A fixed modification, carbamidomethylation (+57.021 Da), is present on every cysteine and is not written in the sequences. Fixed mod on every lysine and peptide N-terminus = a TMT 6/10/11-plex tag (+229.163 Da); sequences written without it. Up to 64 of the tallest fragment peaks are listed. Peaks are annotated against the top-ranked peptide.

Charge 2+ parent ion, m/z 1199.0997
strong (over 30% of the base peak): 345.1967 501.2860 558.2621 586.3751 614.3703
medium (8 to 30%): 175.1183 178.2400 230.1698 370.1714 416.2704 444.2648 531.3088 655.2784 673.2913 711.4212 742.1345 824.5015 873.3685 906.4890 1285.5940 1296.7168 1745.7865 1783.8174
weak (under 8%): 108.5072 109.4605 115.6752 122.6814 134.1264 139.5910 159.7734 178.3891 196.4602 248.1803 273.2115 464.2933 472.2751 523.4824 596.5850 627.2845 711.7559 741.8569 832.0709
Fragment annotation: [(175.12, "y1+ +R"), (558.26, "y5+"), (673.29, "y6+ +N(+0.98)"), (873.37, "y8+ +AE"), (1285.59, "y12+"), (1783.82, "y16+"), (345.20, "b1+ +D"), (444.26, "b2+ +V"), (501.29, "b3+ +G"), (614.37, "b4+ +L"), (711.42, "b5+ +P"), (824.50, "b6+ +L"), (1296.72, "b10+"), (370.17, "y3-NH3+"), (655.28, "y6-H2O+"), (416.27, "a2+"), (586.38, "a4+"), (230.17, "cleaved tag")]
Candidates, best first:
- DVGLPLCQALVEAEN(+0.98)GNPDR [99%]
Calculated monoisotopic mass: 2396.1845 Da
Precursor mass error: +0.2 ppm
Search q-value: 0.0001
From protein: Tetratricopeptide repeat protein 38 (TTC38, A0ABI8A2Z4)
Position in protein: 348-367
Taxon: Felis catus
Precursor neutral mass: 2396.185 Da
Residues whose order the peaks leave open: C7-Q8, A9-L10, V11-E12, A13-E14, G16-D19

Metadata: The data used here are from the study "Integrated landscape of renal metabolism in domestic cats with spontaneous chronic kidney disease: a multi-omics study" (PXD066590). The material is from Felis catus. The sample: material: kidney cortex. Cleavage enzyme: trypsin. MS/MS acquired on Orbitrap Fusion Lumos.